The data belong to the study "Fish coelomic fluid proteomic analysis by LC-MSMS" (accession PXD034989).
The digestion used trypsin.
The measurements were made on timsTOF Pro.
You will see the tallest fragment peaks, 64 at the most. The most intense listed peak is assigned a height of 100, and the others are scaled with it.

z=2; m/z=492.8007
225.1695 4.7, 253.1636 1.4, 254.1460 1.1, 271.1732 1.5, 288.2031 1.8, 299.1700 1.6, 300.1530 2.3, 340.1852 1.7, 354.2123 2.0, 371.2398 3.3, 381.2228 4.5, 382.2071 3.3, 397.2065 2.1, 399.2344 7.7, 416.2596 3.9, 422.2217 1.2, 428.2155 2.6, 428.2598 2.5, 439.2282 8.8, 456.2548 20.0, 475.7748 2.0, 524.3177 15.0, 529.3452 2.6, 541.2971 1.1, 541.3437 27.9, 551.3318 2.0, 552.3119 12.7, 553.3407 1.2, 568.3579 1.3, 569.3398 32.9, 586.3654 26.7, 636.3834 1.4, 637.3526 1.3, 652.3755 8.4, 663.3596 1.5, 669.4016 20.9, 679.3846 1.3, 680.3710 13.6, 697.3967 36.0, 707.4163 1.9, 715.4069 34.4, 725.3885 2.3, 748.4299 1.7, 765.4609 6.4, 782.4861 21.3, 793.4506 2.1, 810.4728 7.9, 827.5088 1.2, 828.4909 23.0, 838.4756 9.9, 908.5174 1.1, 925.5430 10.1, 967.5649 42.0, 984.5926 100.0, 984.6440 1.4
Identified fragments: 288.2031 -> y2 | 416.2596 -> y3 | 529.3452 -> y4 | 586.3654 -> y5 | 715.4069 -> y6 | 828.4909 -> y7 | 399.2344 -> b3 | 456.2548 -> b4 | 569.3398 -> b5 | 697.3967 -> b6 | 810.4728 -> b7 | 271.1732 -> y2-NH3 | 253.1636 -> b2-NH3 | 381.2228 -> b3-H2O | 382.2071 -> b3-NH3 | 439.2282 -> b4-NH3 | 551.3318 -> b5-H2O | 552.3119 -> b5-NH3 | 679.3846 -> b6-H2O | 680.3710 -> b6-NH3 | 793.4506 -> b7-NH3 | 371.2398 -> a3 | 428.2598 -> a4 | 541.3437 -> a5 | 669.4016 -> a6 | 782.4861 -> a7 | 984.5926 -> p | 299.1700 -> int GIQ | 300.1530 -> int IEG | 428.2155 -> int EGIQ
Leading candidate: RIEGIQIR - 99%
PTMs: none | Formula: C42H77N15O12 | Calculated monoisotopic mass: 983.5876 Da | Explained intensity: 78% | Bond coverage: 7 of 7 | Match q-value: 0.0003 | Neutral mass: 983.587 Da | Residues whose order the peaks leave open: none